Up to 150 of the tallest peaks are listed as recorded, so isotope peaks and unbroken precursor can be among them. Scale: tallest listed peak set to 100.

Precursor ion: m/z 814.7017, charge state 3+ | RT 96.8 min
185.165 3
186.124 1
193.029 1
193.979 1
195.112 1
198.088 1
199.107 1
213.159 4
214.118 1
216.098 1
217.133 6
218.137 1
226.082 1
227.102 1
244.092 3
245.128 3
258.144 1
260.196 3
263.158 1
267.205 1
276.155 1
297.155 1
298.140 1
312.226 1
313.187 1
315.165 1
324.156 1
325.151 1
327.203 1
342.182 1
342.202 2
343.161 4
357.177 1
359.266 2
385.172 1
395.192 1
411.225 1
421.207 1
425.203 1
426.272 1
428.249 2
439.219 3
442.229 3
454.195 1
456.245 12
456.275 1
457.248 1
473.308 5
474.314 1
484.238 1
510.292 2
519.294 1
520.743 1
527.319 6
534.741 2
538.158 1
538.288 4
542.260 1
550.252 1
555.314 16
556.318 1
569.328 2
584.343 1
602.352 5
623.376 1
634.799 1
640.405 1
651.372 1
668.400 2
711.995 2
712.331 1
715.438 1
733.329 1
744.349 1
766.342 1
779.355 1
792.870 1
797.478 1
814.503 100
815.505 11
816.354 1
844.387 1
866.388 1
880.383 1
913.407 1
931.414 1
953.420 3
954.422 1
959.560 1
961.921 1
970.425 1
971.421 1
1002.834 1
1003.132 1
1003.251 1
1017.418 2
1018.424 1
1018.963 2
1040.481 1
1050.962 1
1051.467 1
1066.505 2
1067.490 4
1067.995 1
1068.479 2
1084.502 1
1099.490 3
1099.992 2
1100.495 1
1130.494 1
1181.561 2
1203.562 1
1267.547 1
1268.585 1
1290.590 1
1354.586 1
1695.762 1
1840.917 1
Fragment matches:
276.155,y2
439.219,y3
1017.418,y8
1130.494,y9
1267.547,y10
1354.586,y11
1050.962,y18^2
1099.490,y19^2
733.329,y19^3
245.128,b2
342.182,b3
258.144,y2-H2O
421.207,y3-H2O
550.252,y4-NH3
779.355,y6-CH4SO
866.388,y7-CH4SO
953.420,y8-CH4SO
1066.505,y9-CH4SO
1203.562,y10-CH4SO
1290.590,y11-CH4SO
1018.963,y18-CH4SO^2
1067.490,y19-CH4SO^2
217.133,a2
218.137,a2 isotope
954.422,y8-CH4SO isotope
1018.424,y8 isotope
1051.467,y18^2 isotope
1067.995,y19-CH4SO^2 isotope
1099.992,y19^2 isotope
1100.495,y19^2 2nd isotope
Likeliest peptide: FPPPEAFSSQSHISSM(ox)EQYEK (probable, 90%)
PTMs: oxidation on M16; Precursor mass error: -0.5 ppm; Matched intensity: 16%; Cleavages seen: 8 of 20; Protein's organism: Chlorobaculum tepidum

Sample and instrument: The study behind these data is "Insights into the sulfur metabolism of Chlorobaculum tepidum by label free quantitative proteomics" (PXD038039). The sample material stems from Chlorobaculum tepidum TLS. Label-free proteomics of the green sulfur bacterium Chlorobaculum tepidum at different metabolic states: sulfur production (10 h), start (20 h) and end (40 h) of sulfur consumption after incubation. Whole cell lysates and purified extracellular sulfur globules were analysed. Sample conditions: material: whole cell lysate; time: 40 hours post incubation. Proteolytic enzyme: trypsin. Precursor fragmentation: HCD.